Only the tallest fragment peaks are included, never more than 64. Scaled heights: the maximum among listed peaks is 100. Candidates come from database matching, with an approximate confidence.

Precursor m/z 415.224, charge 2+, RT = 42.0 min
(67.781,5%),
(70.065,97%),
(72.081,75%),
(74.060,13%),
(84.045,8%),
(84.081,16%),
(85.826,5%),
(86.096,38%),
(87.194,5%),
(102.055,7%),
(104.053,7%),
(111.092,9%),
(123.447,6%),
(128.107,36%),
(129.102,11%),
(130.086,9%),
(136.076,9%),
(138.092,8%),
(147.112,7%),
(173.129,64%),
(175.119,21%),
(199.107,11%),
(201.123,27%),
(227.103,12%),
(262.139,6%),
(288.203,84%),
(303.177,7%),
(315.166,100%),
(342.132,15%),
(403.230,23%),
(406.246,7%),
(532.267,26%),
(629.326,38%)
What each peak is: y1 +R 175.119, y3 +LD 403.230, y4 +E 532.267, y5 +P 629.326, y5++ 315.166, b2 +SL 201.123, a2 173.129, internal-PE-CO 199.107, internal-PE 227.103, imm P 70.065, imm E-H2O 84.045, imm L/I 86.096, imm E 102.055
Ranking:
  SLPELDR, 0.45
  VTPEDLR, 0.15
Neutral mass: 828.433 Da

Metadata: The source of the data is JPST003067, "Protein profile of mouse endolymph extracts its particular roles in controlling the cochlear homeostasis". The sample was obtained from Mus musculus. Experimental condition: strain: C57BL/6J. Cleaved with trypsin. The instrument was Q Exactive.